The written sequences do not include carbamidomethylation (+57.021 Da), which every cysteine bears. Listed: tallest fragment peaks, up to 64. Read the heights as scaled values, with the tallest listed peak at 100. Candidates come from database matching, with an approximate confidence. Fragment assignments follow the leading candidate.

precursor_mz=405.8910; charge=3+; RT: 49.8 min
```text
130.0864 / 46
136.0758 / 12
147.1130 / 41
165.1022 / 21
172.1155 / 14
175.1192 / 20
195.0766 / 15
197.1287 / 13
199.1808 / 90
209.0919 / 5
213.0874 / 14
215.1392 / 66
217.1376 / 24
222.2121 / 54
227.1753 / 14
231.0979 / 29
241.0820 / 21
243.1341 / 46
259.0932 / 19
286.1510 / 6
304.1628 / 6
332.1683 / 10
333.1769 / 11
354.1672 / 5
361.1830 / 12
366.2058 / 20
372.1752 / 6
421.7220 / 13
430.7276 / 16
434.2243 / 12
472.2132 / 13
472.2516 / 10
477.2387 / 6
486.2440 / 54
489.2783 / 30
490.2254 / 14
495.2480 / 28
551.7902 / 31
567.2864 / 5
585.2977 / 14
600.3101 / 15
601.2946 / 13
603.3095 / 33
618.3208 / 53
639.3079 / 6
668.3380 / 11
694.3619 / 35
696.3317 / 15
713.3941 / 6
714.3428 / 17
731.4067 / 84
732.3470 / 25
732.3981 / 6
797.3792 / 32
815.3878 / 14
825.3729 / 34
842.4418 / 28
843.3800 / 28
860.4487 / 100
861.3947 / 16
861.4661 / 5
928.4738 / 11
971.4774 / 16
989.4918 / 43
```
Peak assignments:
147.1130 → y1
333.1769 → y3
489.2783 → y4
618.3208 → y5
731.4067 → y6
366.2058 → y6++
860.4487 → y7
430.7276 → y7++
989.4918 → y8
495.2480 → y8++
551.7902 → y9++
227.1753 → b2
130.0864 → y1-NH3
472.2516 → y4-NH3
600.3101 → y5-H2O
601.2946 → y5-NH3
713.3941 → y6-H2O
842.4418 → y7-H2O
421.7220 → y7-H2O++
971.4774 → y8-H2O
486.2440 → y8-H2O++
199.1808 → a2
215.1392 → int LE-CO
231.0979 → int EE-CO
241.0820 → int EE-H2O
243.1341 → int LE
259.0932 → int EE
286.1510 → int ER
354.1672 → int LEE-H2O
372.1752 → int LEE
472.2132 → int ERGE
First choice: LLEELERGEK [99%]
Modified residues: none
Mass error: +0.4 ppm
Bonds covered: 8 of 9
Observed mass: 1214.651 Da
Residues the ladder does not order: G8-E9

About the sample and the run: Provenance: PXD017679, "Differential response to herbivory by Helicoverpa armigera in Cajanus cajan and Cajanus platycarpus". The specimen is from Cajanus cajan. The proteins had been digested by trypsin. The instrument was Q Exactive HF.